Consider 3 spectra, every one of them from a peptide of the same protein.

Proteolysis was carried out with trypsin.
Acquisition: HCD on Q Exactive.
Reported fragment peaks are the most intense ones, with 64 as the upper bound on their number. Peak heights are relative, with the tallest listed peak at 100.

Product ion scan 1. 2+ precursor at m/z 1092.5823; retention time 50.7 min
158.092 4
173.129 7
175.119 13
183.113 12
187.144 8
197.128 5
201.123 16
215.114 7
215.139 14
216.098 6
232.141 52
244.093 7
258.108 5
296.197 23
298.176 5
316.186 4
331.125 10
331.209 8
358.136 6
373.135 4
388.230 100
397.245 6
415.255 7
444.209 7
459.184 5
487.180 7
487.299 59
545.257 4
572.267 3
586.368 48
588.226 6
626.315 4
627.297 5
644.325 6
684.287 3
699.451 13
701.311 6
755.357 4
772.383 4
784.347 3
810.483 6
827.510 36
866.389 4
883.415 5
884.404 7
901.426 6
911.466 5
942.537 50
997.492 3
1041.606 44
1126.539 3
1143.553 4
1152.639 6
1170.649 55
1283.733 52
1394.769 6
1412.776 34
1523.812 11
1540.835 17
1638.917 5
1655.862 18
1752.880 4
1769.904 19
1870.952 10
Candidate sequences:
- VTLTNDQELEVDQIVVGVGR (confidence 0.99)
Peaks accounted for:
mz,ion
158.092,y_1-NH3+
173.129,a_2+
175.119,y_1+
183.113,b_2-H2O+
187.144,internal TL-CO
197.128,internal TL-H2O
201.123,b_2+
215.114,y_2-NH3+
215.139,internal TL
216.098,internal TN
232.141,y_2+
244.093,internal DQ
258.108,internal QE
296.197,b_3-H2O+
298.176,internal TLT-H2O
316.186,internal TLT
331.125,internal TND
331.209,y_3+
358.136,internal NDQ
373.135,internal DQE
388.230,y_4+
397.245,b_4-H2O+
415.255,b_4+
444.209,internal LTND
459.184,internal TNDQ
487.180,internal NDQE
487.299,y_5+
586.368,y_6+
626.315,b_6-H2O+
627.297,b_6-NH3+
644.325,b_6+
699.451,y_7+
755.357,b_7-NH3+
772.383,b_7+
810.483,y_8-NH3+
827.510,y_8+
883.415,b_8-H2O+
884.404,b_8-NH3+
901.426,b_8+
942.537,y_9+
997.492,b_9-NH3+
1041.606,y_10+
1143.553,b_10+
1152.639,y_11-H2O+
1170.649,y_11+
1283.733,y_12+
1394.769,y_13-H2O+
1412.776,y_13+
1523.812,y_14-NH3+
1540.835,y_14+
1655.862,y_15+
1752.880,y_16-NH3+
1769.904,y_16+
1870.952,y_17+

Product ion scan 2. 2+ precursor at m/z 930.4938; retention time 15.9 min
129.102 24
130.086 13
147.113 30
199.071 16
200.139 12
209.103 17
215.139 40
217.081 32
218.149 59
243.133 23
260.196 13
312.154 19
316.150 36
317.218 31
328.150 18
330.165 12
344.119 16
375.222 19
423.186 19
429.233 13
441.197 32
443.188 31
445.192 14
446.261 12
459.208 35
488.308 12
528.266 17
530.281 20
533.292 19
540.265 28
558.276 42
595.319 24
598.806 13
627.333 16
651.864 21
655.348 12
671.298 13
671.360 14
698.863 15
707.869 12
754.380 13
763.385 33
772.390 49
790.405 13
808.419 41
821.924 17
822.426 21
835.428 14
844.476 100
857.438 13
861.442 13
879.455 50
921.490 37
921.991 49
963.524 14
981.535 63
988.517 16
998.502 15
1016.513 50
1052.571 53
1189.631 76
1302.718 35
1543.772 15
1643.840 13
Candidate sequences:
- ELSEVIHAHPTLSEVAK (confidence 0.99)
Peaks accounted for:
mz,ion
129.102,y_1-H2O+
130.086,y_1-NH3+
147.113,y_1+
199.071,internal SE-H2O
200.139,y_2-H2O+
209.103,internal HA
215.139,a_2+
217.081,internal SE
218.149,y_2+
243.133,b_2+
312.154,b_3-H2O+
316.150,internal SEV
317.218,y_3+
330.165,b_3+
429.233,y_4-NH3+
441.197,b_4-H2O+
446.261,y_4+
459.208,b_4+
528.266,internal PTLSE
530.281,a_5+
533.292,y_5+
540.265,b_5-H2O+
558.276,b_5+
595.319,y_11++
598.806,b_11-H2O++
627.333,internal PTLSEV
651.864,y_12++
655.348,b_12-H2O++
671.360,b_6+
698.863,b_13-H2O++
707.869,b_13++
763.385,b_14-H2O++
772.390,b_14++
790.405,b_7-H2O+
808.419,b_7+
821.924,b_15++
822.426,b_15++ 13C
844.476,y_8+
857.438,b_16++
861.442,b_8-H2O+
879.455,b_8+
921.490,precursor-H2O++
921.991,precursor-H2O++ 13C
963.524,y_9-H2O+
981.535,y_9+
988.517,a_9+
998.502,b_9-H2O+
1016.513,b_9+
1052.571,y_10+
1189.631,y_11+
1302.718,y_12+
1543.772,b_14+

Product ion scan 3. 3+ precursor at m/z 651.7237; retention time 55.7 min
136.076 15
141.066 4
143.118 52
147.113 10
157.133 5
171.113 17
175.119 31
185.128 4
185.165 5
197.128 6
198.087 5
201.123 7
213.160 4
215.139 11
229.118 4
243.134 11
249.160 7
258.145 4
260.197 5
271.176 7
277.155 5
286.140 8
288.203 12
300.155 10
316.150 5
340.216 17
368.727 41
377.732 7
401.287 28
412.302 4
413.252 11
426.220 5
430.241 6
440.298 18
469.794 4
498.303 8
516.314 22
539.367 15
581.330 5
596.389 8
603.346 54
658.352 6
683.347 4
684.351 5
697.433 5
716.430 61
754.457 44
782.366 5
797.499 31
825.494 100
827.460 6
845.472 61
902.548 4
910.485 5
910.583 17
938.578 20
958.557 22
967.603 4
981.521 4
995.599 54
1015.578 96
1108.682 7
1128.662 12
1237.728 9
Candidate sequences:
- RALVVGTGAIGLELSDILR (confidence 0.99)
Peaks accounted for:
mz,ion
143.118,internal IG-CO
157.133,internal AL-CO
171.113,internal IG
175.119,y_1+
185.128,internal AL
185.165,internal LV-CO
201.123,internal LS
213.160,internal LV
215.139,internal LE-CO
229.118,internal DI
243.134,internal LE
258.145,internal VGT
271.176,y_2-NH3+
288.203,y_2+
300.155,internal GLE
316.150,internal LSD
340.216,b_7-H2O++
368.727,b_8-H2O++
377.732,b_8++
401.287,y_3+
412.302,a_4+
413.252,b_9++
440.298,b_4+
469.794,b_10++
498.303,b_11++
516.314,y_4+
539.367,b_5+
596.389,b_6+
603.346,y_5+
697.433,b_7+
716.430,y_6+
754.457,b_8+
797.499,a_9+
825.494,b_9+
827.460,y_7-H2O+
845.472,y_7+
910.583,a_10+
938.578,b_10+
958.557,y_8+
967.603,a_11+
995.599,b_11+
1015.578,y_9+
1108.682,b_12+
1128.662,y_10+
1237.728,b_13+

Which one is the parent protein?
Dihydrolipoyl dehydrogenase (lpdA, B5Y9P9, Coprothermobacter proteolyticus).

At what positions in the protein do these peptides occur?
RALVVGTGAIGLELSDILR (166-184), VTLTNDQELEVDQIVVGVGR (240-259), ELSEVIHAHPTLSEVAK (424-440).

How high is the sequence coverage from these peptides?
The sequence coverage is 56 of 454 residues, equal to 12%.